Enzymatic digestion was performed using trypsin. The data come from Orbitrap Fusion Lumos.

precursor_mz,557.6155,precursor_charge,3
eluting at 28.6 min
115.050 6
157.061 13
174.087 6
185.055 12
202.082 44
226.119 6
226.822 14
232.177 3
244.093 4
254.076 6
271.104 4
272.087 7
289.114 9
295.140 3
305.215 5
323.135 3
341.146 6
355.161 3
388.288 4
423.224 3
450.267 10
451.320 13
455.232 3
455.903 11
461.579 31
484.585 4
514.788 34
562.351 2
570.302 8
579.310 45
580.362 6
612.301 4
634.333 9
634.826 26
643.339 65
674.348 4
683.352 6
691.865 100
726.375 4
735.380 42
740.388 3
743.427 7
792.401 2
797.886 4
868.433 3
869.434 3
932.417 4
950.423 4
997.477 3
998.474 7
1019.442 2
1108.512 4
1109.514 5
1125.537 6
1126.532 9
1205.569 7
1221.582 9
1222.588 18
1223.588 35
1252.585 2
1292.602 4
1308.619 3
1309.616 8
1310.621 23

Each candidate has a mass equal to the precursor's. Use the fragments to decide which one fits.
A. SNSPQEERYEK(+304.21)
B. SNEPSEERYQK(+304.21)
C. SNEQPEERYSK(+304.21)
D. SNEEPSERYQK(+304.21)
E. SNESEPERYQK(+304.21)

It is A, SNSPQEERYEK(+304.21). Matched b and y ion counts: 12 for A, 4 for B, 4 for C, 4 for D and 4 for E.

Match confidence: 99%
Annotated peaks:
a2: 174.087
b2-NH3: 185.055
b2: 202.082
int PQ: 226.119
b3-H2O: 271.104
b3-NH3: 272.087
b3: 289.114
whole tag: 305.215
int PQE: 355.161
y4++: 450.267
y1: 451.320
y8+++: 461.579
y5++: 514.788
y2-H2O: 562.351
y6-H2O++: 570.302
y6++: 579.310
y2: 580.362
y7-H2O++: 634.333
y7-NH3++: 634.826
y7++: 643.339
y8-NH3++: 683.352
y8++: 691.865
y9-H2O++: 726.375
y9++: 735.380
y3: 743.427
y10++: 792.401